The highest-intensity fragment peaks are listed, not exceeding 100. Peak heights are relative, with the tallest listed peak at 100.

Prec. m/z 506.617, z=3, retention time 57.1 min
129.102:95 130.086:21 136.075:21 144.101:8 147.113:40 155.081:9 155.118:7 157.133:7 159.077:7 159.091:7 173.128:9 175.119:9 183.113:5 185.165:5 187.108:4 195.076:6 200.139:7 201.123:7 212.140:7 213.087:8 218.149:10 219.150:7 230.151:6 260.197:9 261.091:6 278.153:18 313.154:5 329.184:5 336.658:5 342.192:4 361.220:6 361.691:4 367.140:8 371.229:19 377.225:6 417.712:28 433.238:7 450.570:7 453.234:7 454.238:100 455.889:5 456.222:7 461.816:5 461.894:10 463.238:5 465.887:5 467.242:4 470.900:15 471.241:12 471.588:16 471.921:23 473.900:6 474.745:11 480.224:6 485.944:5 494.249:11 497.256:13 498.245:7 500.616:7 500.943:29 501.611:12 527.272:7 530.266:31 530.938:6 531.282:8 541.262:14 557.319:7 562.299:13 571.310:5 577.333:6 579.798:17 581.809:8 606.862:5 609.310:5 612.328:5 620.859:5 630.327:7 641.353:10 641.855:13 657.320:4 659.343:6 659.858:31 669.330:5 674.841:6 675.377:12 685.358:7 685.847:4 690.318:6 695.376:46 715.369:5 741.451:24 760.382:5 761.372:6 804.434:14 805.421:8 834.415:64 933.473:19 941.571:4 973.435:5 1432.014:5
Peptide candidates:
1. KAGVTKEEINAVMK	very high, 99%
Formula: C65H116N18O21S; Theoretical neutral mass: 1516.8283 Da; Protein match: Glyceraldehyde 3-phosphate dehydrogenase domain protein (CLOSTASPAR_02116, C0CYN9)
Annotation: 129.102 y(1)-H2O, 130.086 y(1)-NH3, 147.113 y(1), 183.113 b(2)-NH3, 200.139 b(2), 278.153 y(2), 329.184 internal AGVT, 377.225 y(3), 467.242 y(8) 2+, 500.616 parent-H2O 3+, 500.943 parent-NH3 3+, 527.272 b(10)-NH3 2+, 531.282 y(9) 2+, 562.299 y(5), 571.310 b(11) 2+, 581.809 y(10) 2+, 612.328 b(12)-NH3 2+, 620.859 b(12) 2+, 659.858 y(12) 2+, 675.377 y(6), 695.376 y(13) 2+, 804.434 y(7), 933.473 y(8)

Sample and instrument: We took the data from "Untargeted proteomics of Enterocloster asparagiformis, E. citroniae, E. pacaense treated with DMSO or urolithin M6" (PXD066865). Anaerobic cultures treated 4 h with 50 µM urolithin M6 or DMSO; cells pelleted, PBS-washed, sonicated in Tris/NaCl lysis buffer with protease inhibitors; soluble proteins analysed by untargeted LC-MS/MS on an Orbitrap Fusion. Digestion enzyme: trypsin. For these measurements the instrument was Orbitrap Fusion.